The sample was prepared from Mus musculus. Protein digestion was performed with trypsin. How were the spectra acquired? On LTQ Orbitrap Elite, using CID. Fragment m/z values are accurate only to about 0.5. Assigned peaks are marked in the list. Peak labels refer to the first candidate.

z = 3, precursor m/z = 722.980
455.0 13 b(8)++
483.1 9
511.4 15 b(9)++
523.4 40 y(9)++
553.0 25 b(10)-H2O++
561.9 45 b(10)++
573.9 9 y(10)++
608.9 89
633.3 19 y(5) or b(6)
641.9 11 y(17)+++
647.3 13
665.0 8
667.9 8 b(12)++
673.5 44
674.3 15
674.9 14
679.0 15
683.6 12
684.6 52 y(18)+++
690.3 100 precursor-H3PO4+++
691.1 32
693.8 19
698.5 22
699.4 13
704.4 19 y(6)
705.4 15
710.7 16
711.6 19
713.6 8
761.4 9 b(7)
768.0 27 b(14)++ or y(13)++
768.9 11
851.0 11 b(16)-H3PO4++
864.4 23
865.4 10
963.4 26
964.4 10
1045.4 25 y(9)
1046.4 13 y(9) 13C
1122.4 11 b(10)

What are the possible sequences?
DEHGGHQFLTPDEAPS(ph)PPR, probability 99%

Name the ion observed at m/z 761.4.
m/z 761.4 is identified as b(7), representing the first 7 residues (DEHGGHQ), charge 1+.

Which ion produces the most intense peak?
m/z 690.3 is precursor-H3PO4+++: the whole peptide after loss of phosphoric acid.

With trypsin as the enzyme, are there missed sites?
Zero.